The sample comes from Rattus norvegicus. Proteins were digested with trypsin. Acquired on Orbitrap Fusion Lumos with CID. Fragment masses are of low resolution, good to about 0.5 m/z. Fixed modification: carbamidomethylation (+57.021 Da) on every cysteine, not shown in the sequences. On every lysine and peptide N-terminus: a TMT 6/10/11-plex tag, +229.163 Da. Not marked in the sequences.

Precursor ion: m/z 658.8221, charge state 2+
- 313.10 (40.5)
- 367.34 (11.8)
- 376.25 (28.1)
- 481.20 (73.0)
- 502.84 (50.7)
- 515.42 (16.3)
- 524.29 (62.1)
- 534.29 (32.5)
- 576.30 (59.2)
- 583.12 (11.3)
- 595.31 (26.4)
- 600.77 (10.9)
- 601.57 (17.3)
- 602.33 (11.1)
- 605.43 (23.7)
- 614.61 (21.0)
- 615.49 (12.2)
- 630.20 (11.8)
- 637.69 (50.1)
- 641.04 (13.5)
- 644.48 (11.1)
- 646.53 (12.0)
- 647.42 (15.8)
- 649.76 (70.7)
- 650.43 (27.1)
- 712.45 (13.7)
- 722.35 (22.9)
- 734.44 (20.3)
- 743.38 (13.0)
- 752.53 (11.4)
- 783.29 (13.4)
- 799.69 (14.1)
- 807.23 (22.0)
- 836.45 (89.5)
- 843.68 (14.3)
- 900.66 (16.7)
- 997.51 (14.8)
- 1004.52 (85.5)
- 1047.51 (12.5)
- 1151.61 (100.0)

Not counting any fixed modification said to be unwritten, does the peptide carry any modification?
Yes. To be listed: oxidation on M9.

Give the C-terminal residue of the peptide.
The residue is methionine (M).

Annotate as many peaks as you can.
| m/z | ion |
|---|---|
| 313.10 | y2 |
| 481.20 | y4 |
| 595.31 | y5 |
| 649.76 | prec-H2O²⁺ |
| 722.35 | b4 |
| 836.45 | b5 |
| 1004.52 | b7 |
| 1151.61 | b8 |

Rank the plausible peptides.
1) SYLENPAFM(ox) [0.98]